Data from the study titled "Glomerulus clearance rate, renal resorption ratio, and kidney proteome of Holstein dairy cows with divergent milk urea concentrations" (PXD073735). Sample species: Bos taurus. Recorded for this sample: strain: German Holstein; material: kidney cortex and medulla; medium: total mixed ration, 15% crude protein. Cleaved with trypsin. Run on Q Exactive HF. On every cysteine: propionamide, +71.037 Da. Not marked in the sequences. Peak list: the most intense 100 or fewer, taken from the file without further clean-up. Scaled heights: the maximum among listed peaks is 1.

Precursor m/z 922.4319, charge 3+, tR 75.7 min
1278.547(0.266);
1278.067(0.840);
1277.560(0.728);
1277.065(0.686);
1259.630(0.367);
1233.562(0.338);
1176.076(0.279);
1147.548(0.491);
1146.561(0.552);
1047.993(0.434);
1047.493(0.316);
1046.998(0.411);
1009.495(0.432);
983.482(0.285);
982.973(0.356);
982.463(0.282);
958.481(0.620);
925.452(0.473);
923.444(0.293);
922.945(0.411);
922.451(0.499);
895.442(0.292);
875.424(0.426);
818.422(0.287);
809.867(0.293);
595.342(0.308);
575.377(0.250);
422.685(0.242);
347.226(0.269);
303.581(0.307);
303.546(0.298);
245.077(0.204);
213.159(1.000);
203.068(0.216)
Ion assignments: {"347.226": "y3 +TVK", "595.342": "y5 +TF", "895.442": "y8 +AND", "1009.495": "y9 +N", "1146.561": "y10 +H", "1259.630": "y11 +I", "875.424": "y15++", "982.463": "y17++ +DV", "1046.998": "y18++ +E", "1233.562": "y21++ +DEE", "1277.065": "y22++ +S", "213.159": "b2 +VL", "1278.547": "b11", "203.068": "int SD", "245.077": "int DE", "982.973": "y17++ isotope", "983.482": "y17++ 2nd isotope", "1047.493": "y18++ isotope", "1047.993": "y18++ 2nd isotope", "1277.560": "y22++ isotope", "1278.067": "y22++ 2nd isotope"}
Sequence: VLSDEEEDVDFDIIHNANDTFTVK (confident, 99%)
Monoisotopic mass: 2764.2715 Da
Precursor error: +0.8 ppm
Matched intensity: 66%
Bonds covered: 12 of 23
Source protein: Filamin B (FLNB, E1BKX7)
Location: 787-810
Taxon: Bos taurus
Measured neutral mass: 2764.274 Da
Order not shown by the fragments: V1-L2, D4-E6, D8-V9, D10-F11, D12-I13, A17-D19, T20-F21, T22-K24